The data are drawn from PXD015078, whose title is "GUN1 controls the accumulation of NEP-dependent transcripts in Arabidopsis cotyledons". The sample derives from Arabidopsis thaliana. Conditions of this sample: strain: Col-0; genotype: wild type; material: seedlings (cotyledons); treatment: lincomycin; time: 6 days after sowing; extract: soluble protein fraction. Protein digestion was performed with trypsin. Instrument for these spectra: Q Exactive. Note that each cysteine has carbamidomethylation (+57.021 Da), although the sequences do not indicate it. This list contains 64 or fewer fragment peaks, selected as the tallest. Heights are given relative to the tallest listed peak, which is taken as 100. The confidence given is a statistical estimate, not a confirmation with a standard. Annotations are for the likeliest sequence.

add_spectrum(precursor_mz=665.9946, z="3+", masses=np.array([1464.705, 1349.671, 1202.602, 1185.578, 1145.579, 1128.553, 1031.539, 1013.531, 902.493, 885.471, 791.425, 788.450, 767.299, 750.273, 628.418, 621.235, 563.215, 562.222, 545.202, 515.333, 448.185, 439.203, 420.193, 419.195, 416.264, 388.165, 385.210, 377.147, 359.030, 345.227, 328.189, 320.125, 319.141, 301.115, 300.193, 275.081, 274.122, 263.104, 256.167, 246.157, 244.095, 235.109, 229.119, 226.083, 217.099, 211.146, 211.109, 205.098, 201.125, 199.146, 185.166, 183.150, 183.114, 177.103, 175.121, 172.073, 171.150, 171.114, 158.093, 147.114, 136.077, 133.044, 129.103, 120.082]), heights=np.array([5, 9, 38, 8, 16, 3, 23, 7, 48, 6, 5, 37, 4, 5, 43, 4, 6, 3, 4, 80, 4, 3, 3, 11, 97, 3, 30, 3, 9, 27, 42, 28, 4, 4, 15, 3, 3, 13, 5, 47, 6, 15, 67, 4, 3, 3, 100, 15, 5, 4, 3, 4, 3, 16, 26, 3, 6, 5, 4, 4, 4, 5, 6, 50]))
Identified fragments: 211.109: b2-H2O, 416.264: y4, 515.333: y5, 229.119: b2, 120.082: F immonium, 902.493: y8, 246.157: y2, 628.418: y6, 328.189: b3, 1202.602: y11, 788.450: y7, 385.210: b4, 320.125: internal GFD, 345.227: y3, 175.121: y1, 1031.539: y9, 177.103: internal GF-CO, 1145.579: y10, 235.109: internal FD-CO, 300.193: a3, 205.098: internal GF, 263.104: internal FD, 419.195: internal VGFD, 1349.671: y12, 1185.578: y11-NH3, 1013.531: y9-H2O, 244.095: internal NE, 885.471: y8-NH3, 171.150: internal VV-CO, 171.114: internal VA, 201.125: a2, 256.167: internal VVG, 1464.705: y13, 133.044: C(cam) immonium, 319.141: internal FGN, 199.146: internal VV, 158.093: y1-NH3, 226.083: internal NE-H2O, 301.115: internal GNE, 448.185: internal FGNE, 1128.553: y10-NH3, 172.073: internal GN, 388.165: internal NCL, 275.081: internal NC, 274.122: internal CL
Rank 1: [Acetyl]-SVVGFDFGNENCLVAVAR
P(correct): 99%
Modifications: acetylation on the N-terminus
Calculated mass: 1994.9520 Da
Precursor error: +5.0 ppm
Bond coverage: 16 of 17
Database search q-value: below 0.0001